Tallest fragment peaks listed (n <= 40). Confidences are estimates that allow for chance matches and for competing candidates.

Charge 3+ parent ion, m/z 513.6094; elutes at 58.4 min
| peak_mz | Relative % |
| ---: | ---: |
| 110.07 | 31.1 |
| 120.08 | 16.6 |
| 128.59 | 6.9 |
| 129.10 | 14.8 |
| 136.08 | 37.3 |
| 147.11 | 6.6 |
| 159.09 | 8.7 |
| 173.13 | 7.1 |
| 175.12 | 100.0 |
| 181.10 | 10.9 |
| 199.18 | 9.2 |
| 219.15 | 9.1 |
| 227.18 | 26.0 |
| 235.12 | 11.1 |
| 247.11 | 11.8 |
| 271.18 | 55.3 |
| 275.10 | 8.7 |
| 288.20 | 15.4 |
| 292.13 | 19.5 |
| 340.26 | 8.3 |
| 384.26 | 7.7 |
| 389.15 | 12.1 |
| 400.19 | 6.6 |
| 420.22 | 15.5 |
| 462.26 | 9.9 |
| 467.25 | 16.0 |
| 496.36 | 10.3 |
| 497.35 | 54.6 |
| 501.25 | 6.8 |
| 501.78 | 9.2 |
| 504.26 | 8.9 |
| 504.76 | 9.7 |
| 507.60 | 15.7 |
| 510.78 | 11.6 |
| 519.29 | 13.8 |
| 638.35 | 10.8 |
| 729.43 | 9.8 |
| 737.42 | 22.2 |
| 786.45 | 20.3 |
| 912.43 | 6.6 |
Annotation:
y1 175.12
imm(Y) 136.08
imm(H) 110.07
y8 786.45
b2 292.13
p-18^3+ 507.60
y4 420.22
y5 519.29
b3-17 389.15
y10^2+ 510.78
internal-PH 235.12
y9^2+ 462.26
y7 729.43
y10-18^2+ 501.78
b2-17 275.10
b4-18 501.25
Proposed peptide: QYNIPHGPIVGSTR [secure]
Modified residues: none
Formula: C68H107N21O20
Intensity explained: 48%
Bond coverage: 8 of 13
Source protein: Emerin (Emd, O08579)
Species: Mus musculus
Stretches of unproven order: Q1-Y2, N3-I4, P8-I9, G11-T13

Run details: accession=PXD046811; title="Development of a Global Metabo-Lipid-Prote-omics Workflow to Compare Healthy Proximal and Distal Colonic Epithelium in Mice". The sample was taken from Mus musculus. Conditions of this sample: genotype: wild type; health: healthy. Protein cleavage by trypsin. Acquisition details: instrument Q Exactive HF-X, fragmentation HCD.